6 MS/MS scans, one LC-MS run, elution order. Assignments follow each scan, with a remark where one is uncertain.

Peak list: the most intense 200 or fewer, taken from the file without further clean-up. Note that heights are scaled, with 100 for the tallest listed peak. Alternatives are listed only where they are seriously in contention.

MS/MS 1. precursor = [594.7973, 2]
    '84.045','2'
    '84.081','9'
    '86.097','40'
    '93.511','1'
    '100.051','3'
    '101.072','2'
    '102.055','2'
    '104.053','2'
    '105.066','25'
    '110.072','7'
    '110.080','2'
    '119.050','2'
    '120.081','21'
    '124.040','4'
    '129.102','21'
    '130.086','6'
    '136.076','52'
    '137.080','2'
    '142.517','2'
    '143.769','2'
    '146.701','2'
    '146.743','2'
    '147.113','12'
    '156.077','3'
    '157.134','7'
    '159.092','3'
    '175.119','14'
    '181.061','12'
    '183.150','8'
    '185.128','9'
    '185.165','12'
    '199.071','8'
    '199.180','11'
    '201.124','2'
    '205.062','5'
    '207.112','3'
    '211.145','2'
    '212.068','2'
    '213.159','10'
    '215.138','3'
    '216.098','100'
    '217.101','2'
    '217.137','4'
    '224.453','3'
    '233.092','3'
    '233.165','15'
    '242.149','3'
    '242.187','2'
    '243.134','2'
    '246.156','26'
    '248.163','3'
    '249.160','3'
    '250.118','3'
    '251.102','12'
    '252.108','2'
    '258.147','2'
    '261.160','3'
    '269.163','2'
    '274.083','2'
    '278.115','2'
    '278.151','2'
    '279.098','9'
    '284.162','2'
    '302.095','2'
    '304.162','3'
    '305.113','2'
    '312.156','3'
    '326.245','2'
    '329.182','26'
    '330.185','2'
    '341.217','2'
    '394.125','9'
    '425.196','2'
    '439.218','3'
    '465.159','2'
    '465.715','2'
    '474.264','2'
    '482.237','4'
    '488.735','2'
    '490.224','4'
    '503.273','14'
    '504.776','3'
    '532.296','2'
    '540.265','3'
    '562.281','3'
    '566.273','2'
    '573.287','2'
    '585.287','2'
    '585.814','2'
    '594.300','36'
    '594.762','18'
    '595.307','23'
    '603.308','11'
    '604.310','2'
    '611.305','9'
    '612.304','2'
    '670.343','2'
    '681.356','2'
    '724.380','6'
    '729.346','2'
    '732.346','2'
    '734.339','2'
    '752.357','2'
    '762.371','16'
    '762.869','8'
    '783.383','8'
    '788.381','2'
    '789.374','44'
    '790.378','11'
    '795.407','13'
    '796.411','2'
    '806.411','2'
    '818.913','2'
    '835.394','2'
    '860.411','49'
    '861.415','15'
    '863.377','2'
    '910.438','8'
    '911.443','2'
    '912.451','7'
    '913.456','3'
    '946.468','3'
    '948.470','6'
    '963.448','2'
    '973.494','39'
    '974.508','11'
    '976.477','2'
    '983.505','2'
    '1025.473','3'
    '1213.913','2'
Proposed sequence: SQLAGQ[Deamidated]LEDAR - 99%
Precursor mass error: +1.5 ppm
Matched peaks: y1 175.119, y2 246.156, y4 490.224, y5 603.308, y6 732.346, y7 789.374, y8 860.411, y9 973.494, b2 216.098, b3 329.182, b2-NH3 199.071, b3-NH3 312.156, b7-H2O 681.356, internal-LA-CO 157.134, internal-LA 185.128, internal-Q[Deamidated]L-CO 215.138, internal-QL 242.149, internal-Q[Deamidated]L 243.134, immonium E-H2O 84.045, immonium L/I 86.097, immonium Q 101.072, immonium E 102.055, b2 M+1 217.101, b3 M+1 330.185, y5 M+1 604.310, y7 M+1 790.378, y8 M+1 861.415

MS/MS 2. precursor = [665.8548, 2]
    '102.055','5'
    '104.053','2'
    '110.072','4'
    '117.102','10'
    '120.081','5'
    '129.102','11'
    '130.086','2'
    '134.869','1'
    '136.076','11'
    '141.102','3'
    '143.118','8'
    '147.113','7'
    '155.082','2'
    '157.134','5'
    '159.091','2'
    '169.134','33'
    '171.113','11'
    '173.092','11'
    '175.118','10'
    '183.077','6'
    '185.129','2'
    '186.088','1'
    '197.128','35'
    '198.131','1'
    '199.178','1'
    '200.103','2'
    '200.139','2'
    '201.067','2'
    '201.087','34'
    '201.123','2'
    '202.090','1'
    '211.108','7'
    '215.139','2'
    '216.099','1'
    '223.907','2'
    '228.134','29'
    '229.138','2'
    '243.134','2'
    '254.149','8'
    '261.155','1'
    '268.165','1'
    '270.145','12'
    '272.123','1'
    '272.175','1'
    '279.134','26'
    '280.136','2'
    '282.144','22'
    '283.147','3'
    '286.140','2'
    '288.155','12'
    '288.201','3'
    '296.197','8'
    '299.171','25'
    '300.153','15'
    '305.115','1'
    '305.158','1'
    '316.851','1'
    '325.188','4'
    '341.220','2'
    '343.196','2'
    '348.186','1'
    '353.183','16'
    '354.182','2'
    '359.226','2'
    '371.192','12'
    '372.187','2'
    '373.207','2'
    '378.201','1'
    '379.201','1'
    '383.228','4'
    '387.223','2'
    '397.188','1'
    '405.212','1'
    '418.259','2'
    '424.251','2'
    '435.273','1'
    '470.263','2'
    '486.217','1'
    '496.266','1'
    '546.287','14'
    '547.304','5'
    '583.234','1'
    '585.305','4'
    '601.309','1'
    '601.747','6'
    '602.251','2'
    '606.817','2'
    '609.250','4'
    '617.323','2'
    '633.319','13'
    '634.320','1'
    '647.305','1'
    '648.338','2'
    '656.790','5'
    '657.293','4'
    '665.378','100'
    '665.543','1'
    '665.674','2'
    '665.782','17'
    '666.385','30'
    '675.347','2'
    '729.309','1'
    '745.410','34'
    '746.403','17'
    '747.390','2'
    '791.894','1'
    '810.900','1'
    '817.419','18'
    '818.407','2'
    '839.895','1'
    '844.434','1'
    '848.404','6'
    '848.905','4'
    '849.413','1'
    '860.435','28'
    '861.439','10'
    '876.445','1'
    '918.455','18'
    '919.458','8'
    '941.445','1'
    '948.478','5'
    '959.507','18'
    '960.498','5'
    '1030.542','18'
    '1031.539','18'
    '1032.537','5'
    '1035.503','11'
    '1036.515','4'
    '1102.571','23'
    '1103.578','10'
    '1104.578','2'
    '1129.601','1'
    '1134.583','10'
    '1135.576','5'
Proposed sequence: PVVSMAISPTNSK - 99%
Precursor mass error: -0.9 ppm
Matched peaks: y1 147.113, y3 348.186, y5 546.287, y6 633.319, y7 746.403, y9 948.478, y10 1035.503, y11 1134.583, y12²⁺ 617.323, b2 197.128, b3 296.197, b4 383.228, b6 585.305, y1-H2O 129.102, y1-NH3 130.086, a2 169.134, internal-SPT 286.140, immonium M 104.053, b2 M+1 198.131, y6 M+1 634.320, y10 M+1 1036.515

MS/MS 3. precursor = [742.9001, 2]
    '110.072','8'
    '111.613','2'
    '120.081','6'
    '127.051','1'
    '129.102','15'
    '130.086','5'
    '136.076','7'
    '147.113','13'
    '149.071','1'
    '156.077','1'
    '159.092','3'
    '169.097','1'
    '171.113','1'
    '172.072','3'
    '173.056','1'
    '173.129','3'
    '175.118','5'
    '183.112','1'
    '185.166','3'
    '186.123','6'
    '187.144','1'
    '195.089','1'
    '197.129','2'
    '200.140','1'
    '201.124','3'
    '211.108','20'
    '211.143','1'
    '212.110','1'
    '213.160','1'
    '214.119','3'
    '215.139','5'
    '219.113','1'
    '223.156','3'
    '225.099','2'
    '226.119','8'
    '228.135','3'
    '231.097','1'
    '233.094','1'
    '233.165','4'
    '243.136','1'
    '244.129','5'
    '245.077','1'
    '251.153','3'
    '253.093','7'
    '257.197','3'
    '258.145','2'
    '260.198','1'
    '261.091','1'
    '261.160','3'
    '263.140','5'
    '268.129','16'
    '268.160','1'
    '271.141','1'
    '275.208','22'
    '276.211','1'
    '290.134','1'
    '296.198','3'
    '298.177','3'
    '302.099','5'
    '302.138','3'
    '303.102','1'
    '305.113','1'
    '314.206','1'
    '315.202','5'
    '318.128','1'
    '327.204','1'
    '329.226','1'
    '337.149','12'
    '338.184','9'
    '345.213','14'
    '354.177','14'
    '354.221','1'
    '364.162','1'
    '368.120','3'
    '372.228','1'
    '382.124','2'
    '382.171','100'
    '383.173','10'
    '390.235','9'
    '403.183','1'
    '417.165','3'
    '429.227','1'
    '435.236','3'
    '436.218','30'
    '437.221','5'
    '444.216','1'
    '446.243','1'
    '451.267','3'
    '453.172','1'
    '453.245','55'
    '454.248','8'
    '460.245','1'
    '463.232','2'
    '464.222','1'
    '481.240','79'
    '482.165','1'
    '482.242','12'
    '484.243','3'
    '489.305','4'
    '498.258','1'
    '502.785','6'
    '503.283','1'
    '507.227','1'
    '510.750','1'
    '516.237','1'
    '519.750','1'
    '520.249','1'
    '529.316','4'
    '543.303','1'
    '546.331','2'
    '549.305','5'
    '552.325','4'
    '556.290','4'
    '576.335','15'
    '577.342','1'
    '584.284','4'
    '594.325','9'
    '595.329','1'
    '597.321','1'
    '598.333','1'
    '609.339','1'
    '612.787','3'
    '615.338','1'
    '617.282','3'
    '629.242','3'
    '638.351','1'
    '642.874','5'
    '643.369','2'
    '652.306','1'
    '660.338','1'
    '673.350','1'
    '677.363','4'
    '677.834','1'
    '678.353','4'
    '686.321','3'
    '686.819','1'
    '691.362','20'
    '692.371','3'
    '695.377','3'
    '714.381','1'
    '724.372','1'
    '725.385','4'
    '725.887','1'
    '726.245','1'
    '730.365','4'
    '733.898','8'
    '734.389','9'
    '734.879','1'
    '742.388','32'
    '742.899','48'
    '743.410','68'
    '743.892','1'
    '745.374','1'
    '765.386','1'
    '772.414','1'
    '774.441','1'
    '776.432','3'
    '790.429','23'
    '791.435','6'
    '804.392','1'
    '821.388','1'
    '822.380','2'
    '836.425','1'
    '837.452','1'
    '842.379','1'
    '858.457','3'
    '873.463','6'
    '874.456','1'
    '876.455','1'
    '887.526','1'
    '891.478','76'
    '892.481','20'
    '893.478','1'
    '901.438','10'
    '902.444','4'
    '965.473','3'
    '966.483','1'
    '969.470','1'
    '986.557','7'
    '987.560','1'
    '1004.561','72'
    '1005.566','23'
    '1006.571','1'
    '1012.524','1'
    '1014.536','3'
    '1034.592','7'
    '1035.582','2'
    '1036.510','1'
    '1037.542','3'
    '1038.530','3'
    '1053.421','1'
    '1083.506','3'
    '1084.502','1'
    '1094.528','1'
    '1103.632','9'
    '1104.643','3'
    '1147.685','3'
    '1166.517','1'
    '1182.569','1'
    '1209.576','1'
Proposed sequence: LN[Ammonia-loss]GNVLTVDSVDKK - 65%
Matched peaks: y1 147.113, y2 275.208, y3 390.235, y4 489.305, y5 576.335, y6 691.362, y7 790.429, y8 891.478, y8²⁺ 446.243, y9 1004.561, y9²⁺ 502.785, y10 1103.632, y10²⁺ 552.325, y11²⁺ 609.339, b2 211.108, b3 268.129, b4 382.171, b5 481.240, b6 594.325, b7 695.377, y1-H2O 129.102, y1-NH3 130.086, y2-H2O 257.197, y3-H2O 372.228, y6-H2O 673.350, y7-H2O 772.414, y8-H2O 873.463, y9-H2O 986.557, b4-H2O 364.162, b5-H2O 463.232, b7-H2O 677.363, b8-H2O 776.432, a2 183.112, a4 354.177, a5 453.245, parent-H2O²⁺ 733.898, parent-NH3²⁺ 734.389, parent²⁺ 742.899, internal-GN 172.072, internal-TV-CO 173.129, internal-VL-CO 185.166, internal-NV-CO 186.123, internal-LT-CO 187.144, internal-LT-H2O 197.129, internal-TV 201.124, internal-VL 213.160, internal-NV 214.119, internal-LT 215.139, internal-DK 244.129, internal-GNV 271.141, internal-VLT-H2O 296.198, internal-VLT 314.206, internal-NVL 327.204, internal-TVDS 403.183, b2 M+1 212.110, y2 M+1 276.211, b4 M+1 383.173, a5 M+1 454.248, b5 M+1 482.242, y9²⁺ M+1 503.283, y5 M+1 577.342, b6 M+1 595.329, y6 M+1 692.371, y7 M+1 791.435, y8 M+1 892.481, y8 M+2 893.478, y9-H2O M+1 987.560, y9 M+1 1005.566, y9 M+2 1006.571, y10 M+1 1104.643

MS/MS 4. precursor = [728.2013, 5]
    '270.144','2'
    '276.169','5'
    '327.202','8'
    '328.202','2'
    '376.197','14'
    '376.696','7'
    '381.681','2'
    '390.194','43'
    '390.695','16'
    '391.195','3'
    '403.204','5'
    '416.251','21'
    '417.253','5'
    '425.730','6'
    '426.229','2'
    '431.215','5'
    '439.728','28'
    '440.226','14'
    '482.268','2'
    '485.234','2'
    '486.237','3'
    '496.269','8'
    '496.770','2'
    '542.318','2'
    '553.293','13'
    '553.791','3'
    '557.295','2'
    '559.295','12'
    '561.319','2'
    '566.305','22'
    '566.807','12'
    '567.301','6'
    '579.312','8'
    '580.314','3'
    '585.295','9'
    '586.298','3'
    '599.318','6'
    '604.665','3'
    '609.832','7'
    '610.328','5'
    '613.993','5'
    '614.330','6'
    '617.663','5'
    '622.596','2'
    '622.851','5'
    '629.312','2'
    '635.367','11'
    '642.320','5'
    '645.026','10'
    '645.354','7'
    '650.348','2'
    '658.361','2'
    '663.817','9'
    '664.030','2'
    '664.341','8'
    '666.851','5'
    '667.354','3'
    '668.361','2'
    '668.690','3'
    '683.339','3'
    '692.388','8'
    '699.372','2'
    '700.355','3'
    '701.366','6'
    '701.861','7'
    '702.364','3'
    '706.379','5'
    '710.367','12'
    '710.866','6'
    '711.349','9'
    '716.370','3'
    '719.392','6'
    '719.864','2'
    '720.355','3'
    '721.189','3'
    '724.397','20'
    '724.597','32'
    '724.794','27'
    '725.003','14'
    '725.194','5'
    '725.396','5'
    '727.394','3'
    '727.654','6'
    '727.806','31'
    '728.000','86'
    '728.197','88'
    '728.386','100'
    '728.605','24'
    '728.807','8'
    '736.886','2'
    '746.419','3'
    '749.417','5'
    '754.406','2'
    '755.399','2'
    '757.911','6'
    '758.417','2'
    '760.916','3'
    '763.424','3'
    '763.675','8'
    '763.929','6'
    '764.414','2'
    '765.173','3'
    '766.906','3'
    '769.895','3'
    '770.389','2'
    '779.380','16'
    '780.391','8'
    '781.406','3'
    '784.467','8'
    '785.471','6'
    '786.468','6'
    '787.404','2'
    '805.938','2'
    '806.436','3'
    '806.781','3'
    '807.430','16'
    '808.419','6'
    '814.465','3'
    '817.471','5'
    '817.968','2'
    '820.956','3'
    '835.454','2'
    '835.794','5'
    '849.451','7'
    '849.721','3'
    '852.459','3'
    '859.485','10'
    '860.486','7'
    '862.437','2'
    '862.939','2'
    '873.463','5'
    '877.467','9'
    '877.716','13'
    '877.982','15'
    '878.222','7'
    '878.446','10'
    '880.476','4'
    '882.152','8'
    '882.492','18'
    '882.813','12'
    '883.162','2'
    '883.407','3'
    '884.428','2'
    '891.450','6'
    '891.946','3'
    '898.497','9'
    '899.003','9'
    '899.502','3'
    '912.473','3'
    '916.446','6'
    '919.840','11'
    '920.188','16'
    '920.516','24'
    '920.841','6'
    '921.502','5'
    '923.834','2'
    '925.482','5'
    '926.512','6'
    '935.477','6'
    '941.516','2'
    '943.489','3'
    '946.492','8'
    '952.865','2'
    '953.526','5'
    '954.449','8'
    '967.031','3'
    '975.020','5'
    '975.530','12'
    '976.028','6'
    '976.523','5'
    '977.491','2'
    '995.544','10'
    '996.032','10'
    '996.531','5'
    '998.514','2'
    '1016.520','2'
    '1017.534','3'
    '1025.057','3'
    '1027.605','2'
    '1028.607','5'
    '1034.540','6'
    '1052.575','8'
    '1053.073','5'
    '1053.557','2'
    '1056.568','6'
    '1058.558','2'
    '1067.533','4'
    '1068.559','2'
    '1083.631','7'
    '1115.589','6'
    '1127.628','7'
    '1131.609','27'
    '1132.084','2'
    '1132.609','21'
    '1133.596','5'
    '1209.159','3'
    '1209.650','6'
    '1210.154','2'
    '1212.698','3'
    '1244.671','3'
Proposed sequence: KNNIDGHVININSILGHYIFKLPNLDIYPATK as its M+2 isotope - 95%
Matched peaks: y4 416.251, y5 579.312, y6 692.388, y7 807.430, y9 1034.540, y10 1131.609, y10²⁺ 566.305, y11 1244.671, y11²⁺ 622.851, y15²⁺ 898.497, y16²⁺ 967.031, y16³⁺ 645.026, y17²⁺ 995.544, y17³⁺ 664.030, y21²⁺ 1209.159, y21³⁺ 806.436, y23³⁺ 882.152, y24³⁺ 919.840, y25³⁺ 952.865, b5 585.295, b6 642.320, b7 779.380, b7²⁺ 390.194, b8 878.446, b8²⁺ 439.728, b9²⁺ 496.269, b10²⁺ 553.293, b11²⁺ 609.832, b12²⁺ 666.851, b13²⁺ 710.367, b14²⁺ 766.906, b17³⁺ 613.993, b19²⁺ 1058.558, b20²⁺ 1132.084, b22³⁺ 835.454, y9-H2O 1016.520, y9-NH3 1017.534, y10-H2O²⁺ 557.295, b7-NH3²⁺ 381.681, b8-NH3²⁺ 431.215, b13-H2O²⁺ 701.366, b13-NH3²⁺ 701.861, b14-H2O²⁺ 757.911, b15-H2O²⁺ 814.465, parent-NH3⁵⁺ 724.397, internal-PAT 270.144, internal-FK 276.169, internal-VIN 327.202, internal-VIN M+1 328.202, b7²⁺ M+1 390.695, b7²⁺ M+2 391.195, y4 M+1 417.253, b8²⁺ M+1 440.226, b9²⁺ M+1 496.770, b10²⁺ M+1 553.791, y10²⁺ M+1 566.807, y5 M+1 580.314, b5 M+1 586.298, b11²⁺ M+1 610.328, b17³⁺ M+1 614.330, b12²⁺ M+1 667.354, b13-NH3²⁺ M+1 702.364, b13²⁺ M+1 710.866, parent-NH3⁵⁺ M+1 724.597, parent-NH3⁵⁺ M+2 724.794, b14-H2O²⁺ M+1 758.417, b7 M+1 780.391, b22³⁺ M+1 835.794, y23³⁺ M+1 882.492, y15²⁺ M+1 899.003, y15²⁺ M+2 899.502, y10 M+1 1132.609

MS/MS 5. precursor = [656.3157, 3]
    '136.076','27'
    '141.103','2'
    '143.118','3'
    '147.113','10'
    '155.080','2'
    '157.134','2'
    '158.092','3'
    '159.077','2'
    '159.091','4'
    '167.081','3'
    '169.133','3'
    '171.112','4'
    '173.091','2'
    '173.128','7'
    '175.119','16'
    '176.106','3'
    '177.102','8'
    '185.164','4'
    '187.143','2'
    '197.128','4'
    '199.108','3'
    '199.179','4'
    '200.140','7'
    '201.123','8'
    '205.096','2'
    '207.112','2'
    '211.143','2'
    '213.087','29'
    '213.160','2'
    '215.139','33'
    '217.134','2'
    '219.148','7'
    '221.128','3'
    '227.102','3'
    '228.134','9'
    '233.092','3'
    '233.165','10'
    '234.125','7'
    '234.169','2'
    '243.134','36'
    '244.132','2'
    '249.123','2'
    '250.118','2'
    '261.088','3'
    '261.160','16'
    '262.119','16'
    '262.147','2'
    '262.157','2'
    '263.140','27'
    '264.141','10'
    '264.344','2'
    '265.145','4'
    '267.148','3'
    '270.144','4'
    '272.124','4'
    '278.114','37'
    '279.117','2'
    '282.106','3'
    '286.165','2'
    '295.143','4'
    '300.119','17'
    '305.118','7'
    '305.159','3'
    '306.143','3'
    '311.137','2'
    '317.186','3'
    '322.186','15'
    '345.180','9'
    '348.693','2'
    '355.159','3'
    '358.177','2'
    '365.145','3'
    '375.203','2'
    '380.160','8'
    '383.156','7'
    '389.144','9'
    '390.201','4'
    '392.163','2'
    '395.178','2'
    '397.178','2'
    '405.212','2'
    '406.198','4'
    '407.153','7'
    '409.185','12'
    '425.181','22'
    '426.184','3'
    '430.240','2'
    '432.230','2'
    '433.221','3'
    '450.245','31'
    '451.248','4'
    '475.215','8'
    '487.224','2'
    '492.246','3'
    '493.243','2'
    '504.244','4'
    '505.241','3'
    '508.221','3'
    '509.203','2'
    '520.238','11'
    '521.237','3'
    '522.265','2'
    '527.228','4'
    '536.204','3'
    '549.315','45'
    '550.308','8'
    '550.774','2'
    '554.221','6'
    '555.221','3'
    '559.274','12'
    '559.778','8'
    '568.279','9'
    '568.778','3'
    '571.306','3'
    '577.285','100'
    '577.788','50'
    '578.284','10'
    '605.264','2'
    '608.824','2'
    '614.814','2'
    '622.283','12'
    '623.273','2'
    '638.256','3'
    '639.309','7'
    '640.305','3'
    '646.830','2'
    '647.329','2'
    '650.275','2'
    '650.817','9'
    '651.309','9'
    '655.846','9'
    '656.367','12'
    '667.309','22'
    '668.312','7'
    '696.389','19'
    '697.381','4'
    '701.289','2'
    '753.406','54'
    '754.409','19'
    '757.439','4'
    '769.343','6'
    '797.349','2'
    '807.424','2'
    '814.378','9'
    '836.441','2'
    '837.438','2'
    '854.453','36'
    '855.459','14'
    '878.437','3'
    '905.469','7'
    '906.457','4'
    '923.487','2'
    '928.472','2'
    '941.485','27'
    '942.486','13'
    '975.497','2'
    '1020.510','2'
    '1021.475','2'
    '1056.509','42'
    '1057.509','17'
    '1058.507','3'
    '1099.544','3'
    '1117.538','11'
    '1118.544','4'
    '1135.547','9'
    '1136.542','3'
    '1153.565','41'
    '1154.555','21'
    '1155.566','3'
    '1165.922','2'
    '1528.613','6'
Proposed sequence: LEYNFFPN[Deamidated]STGFVQFR - 99%
Precursor mass error: -0.4 ppm
Matched peaks: y1 175.119, y2 322.186, y3 450.245, y4 549.315, y5 696.389, y5²⁺ 348.693, y6 753.406, y7 854.453, y8 941.485, y9 1056.509, y10 1153.565, y10²⁺ 577.285, y11²⁺ 650.817, b2 243.134, b3 406.198, b4 520.238, b5 667.309, b6 814.378, y1-NH3 158.092, y2-NH3 305.159, y3-NH3 433.221, y7-H2O 836.441, y10-H2O 1135.547, y10-H2O²⁺ 568.279, b6-NH3 797.349, a2 215.139, a4 492.246, a5 639.309, internal-TG 159.077, internal-GF-CO 177.102, internal-VQ-CO 200.140, internal-GF 205.096, internal-PN[Deamidated] 213.087, internal-VQ 228.134, internal-NF-CO 234.125, internal-YN-CO 250.118, internal-NF 262.119, internal-FF-CO 267.148, internal-YN 278.114, internal-PN[Deamidated]S-H2O 282.106, internal-FF 295.143, internal-PN[Deamidated]S 300.119, internal-TGF 306.143, internal-FVQ 375.203, internal-TGFV 405.212, internal-NFF 409.185, internal-YNF 425.181, internal-EYNF 554.221, immonium Y 136.076, internal-YN M+1 279.117, internal-YNF M+1 426.184, y3 M+1 451.248, b4 M+1 521.237, internal-EYNF M+1 555.221, y10-H2O²⁺ M+1 568.778, y10²⁺ M+1 577.788, y10²⁺ M+2 578.284, b5 M+1 668.312, y6 M+1 754.409, y7-H2O M+1 837.438, y7 M+1 855.459, y8 M+1 942.486, y9 M+1 1057.509, y9 M+2 1058.507, y10-H2O M+1 1136.542

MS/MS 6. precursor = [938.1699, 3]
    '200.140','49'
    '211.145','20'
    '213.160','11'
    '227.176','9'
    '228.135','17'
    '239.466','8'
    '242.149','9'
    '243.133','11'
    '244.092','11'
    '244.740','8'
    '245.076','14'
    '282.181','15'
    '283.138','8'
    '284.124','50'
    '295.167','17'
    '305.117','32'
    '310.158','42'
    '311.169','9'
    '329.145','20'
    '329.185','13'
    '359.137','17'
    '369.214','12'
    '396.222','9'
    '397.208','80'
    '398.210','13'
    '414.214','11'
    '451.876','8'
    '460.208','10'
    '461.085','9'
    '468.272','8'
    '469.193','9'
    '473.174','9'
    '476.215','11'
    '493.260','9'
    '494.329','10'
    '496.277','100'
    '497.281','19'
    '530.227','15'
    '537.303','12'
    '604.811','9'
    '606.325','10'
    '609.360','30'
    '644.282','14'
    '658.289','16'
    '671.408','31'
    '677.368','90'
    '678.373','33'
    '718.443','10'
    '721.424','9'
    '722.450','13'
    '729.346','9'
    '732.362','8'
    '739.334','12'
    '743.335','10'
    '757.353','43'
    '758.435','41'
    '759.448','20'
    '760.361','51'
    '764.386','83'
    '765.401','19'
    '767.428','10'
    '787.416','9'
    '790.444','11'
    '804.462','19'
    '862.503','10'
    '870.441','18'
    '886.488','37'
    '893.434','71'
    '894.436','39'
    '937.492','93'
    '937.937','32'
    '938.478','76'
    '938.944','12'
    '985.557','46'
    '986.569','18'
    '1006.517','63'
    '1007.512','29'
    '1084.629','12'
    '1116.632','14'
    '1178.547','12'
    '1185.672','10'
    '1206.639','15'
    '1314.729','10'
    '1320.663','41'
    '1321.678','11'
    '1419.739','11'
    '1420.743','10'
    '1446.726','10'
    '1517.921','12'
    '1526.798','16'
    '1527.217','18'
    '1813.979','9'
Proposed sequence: NLWDEVIQPLALVNSLLESPEYLR as its M+1 isotope - 99%
Matched peaks: y5 677.368, y6 764.386, y7 893.434, y8 1006.517, y10 1206.639, y11 1320.663, y12 1419.739, y16 1813.979, b2 228.135, b3 414.214, b5 658.289, b6 757.353, b7 870.441, b6-H2O 739.334, a2 200.140, internal-PLA 282.181, internal-WDEV 530.227, y5 M+1 678.373, y7 M+1 894.436, y8 M+1 1007.512, y11 M+1 1321.678, y12 M+1 1420.743

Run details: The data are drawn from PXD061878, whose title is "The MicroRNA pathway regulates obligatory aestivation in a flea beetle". The sample analysed here came from Psylliodes chrysocephalus. Protein digestion was performed with trypsin. Run on Q Exactive, fragmented with HCD.